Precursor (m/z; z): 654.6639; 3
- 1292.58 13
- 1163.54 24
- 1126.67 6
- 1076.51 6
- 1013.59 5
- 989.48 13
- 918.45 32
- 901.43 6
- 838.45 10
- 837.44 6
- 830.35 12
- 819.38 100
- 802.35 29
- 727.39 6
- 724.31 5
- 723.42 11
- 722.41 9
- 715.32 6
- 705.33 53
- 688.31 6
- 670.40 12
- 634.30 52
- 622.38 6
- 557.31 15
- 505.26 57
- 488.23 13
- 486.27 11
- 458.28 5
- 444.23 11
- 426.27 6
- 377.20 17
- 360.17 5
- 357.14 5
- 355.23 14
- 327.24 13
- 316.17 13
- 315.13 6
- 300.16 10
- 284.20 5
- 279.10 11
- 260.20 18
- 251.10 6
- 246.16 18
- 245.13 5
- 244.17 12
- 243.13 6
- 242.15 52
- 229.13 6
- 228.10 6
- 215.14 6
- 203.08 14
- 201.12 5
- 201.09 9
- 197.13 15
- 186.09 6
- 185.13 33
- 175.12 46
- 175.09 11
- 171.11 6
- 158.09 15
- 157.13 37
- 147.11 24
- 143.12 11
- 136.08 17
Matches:
1) AGLLMALESSAVNAEQMAR | 0.99
Modifications: none; Molecular formula: C81H140N24O28S2; Precursor mass error: -0.6 ppm; Matched intensity: 78%; Backbone bonds with an ion: 16 of 18; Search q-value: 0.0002
Assignments:
- 1292.58 13 <y12>
- 1163.54 24 <y11>
- 1126.67 6 <n/a>
- 1076.51 6 <y10>
- 1013.59 5 <n/a>
- 989.48 13 <y9>
- 918.45 32 <y8>
- 901.43 6 <y8-NH3>
- 838.45 10 <n/a>
- 837.44 6 <n/a>
- 830.35 12 <n/a>
- 819.38 100 <y7>
- 802.35 29 <y7-NH3>
- 727.39 6 <n/a>
- 724.31 5 <n/a>
- 723.42 11 <n/a>
- 722.41 9 <n/a>
- 715.32 6 <n/a>
- 705.33 53 <y6>
- 688.31 6 <y6-NH3>
- 670.40 12 <b7>
- 634.30 52 <y5>
- 622.38 6 <n/a>
- 557.31 15 <b6>
- 505.26 57 <y4>
- 488.23 13 <y4-NH3>
- 486.27 11 <b5>
- 458.28 5 <a5>
- 444.23 11 <n/a>
- 426.27 6 <n/a>
- 377.20 17 <y3>
- 360.17 5 <y3-NH3>
- 357.14 5 <n/a>
- 355.23 14 <b4>
- 327.24 13 <a4>
- 316.17 13 <int. LMA>
- 315.13 6 <int. NAE>
- 300.16 10 <n/a>
- 284.20 5 <int. GLL>
- 279.10 11 <n/a>
- 260.20 18 <n/a>
- 251.10 6 <n/a>
- 246.16 18 <y2>
- 245.13 5 <int. LM>
- 244.17 12 <n/a>
- 243.13 6 <int. LE>
- 242.15 52 <b3>
- 229.13 6 <y2-NH3>
- 228.10 6 <n/a>
- 215.14 6 <int. LE-CO>
- 203.08 14 <int. MA>
- 201.12 5 <n/a>
- 201.09 9 <int. AE>
- 197.13 15 <n/a>
- 186.09 6 <int. NA>
- 185.13 33 <int. AL>
- 175.12 46 <y1>
- 175.09 11 <int. MA-CO>
- 171.11 6 <int. GL>
- 158.09 15 <y1-NH3>
- 157.13 37 <int. AL-CO>
- 147.11 24 <n/a>
- 143.12 11 <int. GL-CO>
- 136.08 17 <n/a>

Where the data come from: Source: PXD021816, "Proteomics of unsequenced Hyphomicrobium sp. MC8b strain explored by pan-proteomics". Sample organism: Hyphomicrobium sp. MC8b. Conditions of this sample: strain: MC8b; material: cells; medium: mineral minimal medium; time: exponential phase; genome: PRJEB40967. Proteins were digested with trypsin. Data were collected on Q Exactive HF.